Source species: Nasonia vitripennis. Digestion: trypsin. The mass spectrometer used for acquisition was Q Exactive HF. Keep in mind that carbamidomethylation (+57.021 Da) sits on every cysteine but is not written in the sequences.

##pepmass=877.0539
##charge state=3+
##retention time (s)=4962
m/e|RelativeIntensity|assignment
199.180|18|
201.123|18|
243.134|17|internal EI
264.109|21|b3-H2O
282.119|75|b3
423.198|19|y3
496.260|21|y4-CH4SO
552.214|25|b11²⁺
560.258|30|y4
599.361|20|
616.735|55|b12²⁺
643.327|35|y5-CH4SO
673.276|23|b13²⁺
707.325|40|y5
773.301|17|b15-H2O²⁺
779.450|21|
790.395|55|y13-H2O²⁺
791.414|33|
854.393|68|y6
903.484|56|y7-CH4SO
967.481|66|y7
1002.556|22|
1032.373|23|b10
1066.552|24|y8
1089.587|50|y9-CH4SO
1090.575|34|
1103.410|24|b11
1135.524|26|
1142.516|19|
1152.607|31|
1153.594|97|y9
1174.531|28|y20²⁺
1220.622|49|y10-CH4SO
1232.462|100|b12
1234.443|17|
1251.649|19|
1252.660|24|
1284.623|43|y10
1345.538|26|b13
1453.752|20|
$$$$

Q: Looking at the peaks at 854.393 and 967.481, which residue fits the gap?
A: The gap equals 113.088 and corresponds to leucine or isoleucine (L/I), which has a residue mass of 113.084.

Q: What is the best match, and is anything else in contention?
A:
* SGHPTSCSSMAEIMSVLFFHTM[Oxidation]R, 90%

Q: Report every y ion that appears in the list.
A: y3, y4, y5, y6, y7, y8, y9, y10 and y20.

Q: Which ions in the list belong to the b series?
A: b3, b10, b11, b12 and b13.

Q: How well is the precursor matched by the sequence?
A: theoretical_mz=877.0604; error=-7.4 ppm.

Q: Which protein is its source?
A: transketolase (100115215, A0A7M7G1J0), residues 35 to 57.